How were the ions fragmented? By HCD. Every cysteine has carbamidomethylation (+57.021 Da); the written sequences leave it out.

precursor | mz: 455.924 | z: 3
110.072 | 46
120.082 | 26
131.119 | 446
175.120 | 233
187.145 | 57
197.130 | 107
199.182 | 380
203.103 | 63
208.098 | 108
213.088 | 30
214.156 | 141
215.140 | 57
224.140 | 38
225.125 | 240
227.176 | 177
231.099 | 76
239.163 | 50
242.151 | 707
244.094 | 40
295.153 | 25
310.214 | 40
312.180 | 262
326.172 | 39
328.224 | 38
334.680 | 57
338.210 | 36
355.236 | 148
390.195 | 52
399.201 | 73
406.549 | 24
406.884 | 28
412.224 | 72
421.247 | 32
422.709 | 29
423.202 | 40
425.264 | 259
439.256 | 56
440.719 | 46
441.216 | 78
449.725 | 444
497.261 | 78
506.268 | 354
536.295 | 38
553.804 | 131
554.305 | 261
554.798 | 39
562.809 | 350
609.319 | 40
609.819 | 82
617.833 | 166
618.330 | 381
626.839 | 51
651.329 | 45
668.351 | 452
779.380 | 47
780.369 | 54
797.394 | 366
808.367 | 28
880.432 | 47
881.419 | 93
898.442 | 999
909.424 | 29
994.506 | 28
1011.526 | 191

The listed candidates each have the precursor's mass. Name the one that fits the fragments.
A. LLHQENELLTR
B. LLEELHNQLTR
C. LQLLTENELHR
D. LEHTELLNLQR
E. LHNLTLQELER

Candidate C.

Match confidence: 0.99
Ions assigned:
| m/z | ion |
|---|---|
| 898.442 | y7+ |
| 242.151 | b2+ |
| 668.351 | y5+ |
| 449.725 | y7++ |
| 618.330 | y10-NH3++ |
| 199.182 | int(LL-CO) |
| 797.394 | y6+ |
| 506.268 | y8++ |
| 562.809 | y9++ |
| 312.180 | y2+ |
| 554.305 | y4+ |
| 425.264 | y3+ |
| 225.125 | b2-NH3+ |
| 175.120 | y1+ |
| 1011.526 | y8+ |
| 227.176 | int(LL) |
| 617.833 | y10-H2O++ |
| 355.236 | b3+ |
| 214.156 | a2+ |
| 553.804 | y9-H2O++ |
| 197.130 | int(LT-H2O) |
| 881.419 | y7-NH3+ |
| 497.261 | y8-H2O++ |
| 441.216 | y7-NH3++ |
| 231.099 | int(TE) |
| 399.201 | y6++ |
| 203.103 | int(TE-CO) |
| 187.145 | int(LT-CO) |
| 215.140 | int(LT) |
| 334.680 | y5++ |
| 780.369 | y6-NH3+ |
| 390.195 | y6-H2O++ |
| 626.839 | y10++ |
| 880.432 | y7-H2O+ |
| 779.380 | y6-H2O+ |
| 440.719 | y7-H2O++ |
| 110.072 | Imm-H |
| 651.329 | y5-NH3+ |
| 244.094 | int(EN) |
| 310.214 | int(LLT-H2O) |
| 328.224 | int(LLT) |
| 224.140 | b2-H2O+ |
| 536.295 | y4-H2O+ |
| 338.210 | b3-NH3+ |
| 213.088 | int(TE-H2O) |
| 994.506 | y8-NH3+ |
| 295.153 | y2-NH3+ |